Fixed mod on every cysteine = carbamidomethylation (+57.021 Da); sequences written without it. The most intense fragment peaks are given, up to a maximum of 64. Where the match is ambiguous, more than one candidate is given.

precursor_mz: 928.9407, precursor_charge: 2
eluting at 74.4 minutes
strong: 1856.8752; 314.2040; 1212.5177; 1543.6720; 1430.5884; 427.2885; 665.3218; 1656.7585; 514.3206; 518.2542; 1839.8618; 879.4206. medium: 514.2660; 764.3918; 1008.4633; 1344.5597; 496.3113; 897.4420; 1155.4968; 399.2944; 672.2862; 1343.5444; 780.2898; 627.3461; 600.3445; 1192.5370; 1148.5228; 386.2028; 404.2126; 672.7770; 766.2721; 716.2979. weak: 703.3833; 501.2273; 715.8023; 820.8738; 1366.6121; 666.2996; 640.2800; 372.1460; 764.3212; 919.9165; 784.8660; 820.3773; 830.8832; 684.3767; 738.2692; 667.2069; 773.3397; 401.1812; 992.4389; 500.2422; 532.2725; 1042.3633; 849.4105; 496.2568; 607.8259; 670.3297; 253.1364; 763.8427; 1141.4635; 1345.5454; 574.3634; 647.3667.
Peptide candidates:
  SLLISMGM(ox)EDVFNEQK, probability 99%
Formula: C79H129N19O28S2
Monoisotopic mass: 1855.8696 Da
Explained intensity: 77%
Bond coverage: 12 of 15
Precursor neutral mass: 1855.867 Da
Order taken from the database: S1-L2, E14-K16
Fragment matches: 314.2040: b3, 386.2028: y3-H2O, 399.2944: a4, 404.2126: y3, 427.2885: b4, 496.3113: b5-H2O, 500.2422: y4-H2O, 501.2273: y4-NH3, 514.3206: b5, 518.2542: y4, 627.3461: b6-H2O, 640.2800: y11-CH4SO(2+), 665.3218: y5, 672.2862: y11(2+), 684.3767: b7-H2O, 715.8023: y12(2+), 716.2979: y12(2+) isotope, 764.3918: y6, 820.3773: y14-NH3(2+), 820.8738: y14-NH3(2+) isotope, 849.4105: b8, 879.4206: y7, 1008.4633: y8, 1148.5228: y10-CH4SO, 1155.4968: y9, 1192.5370: b11, 1212.5177: y10, 1343.5444: y11, 1430.5884: y12, 1543.6720: y13, 1656.7585: y14, 1856.8752: p

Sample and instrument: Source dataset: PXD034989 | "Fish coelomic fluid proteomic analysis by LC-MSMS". Protein digestion was performed with trypsin. MS used: timsTOF Pro.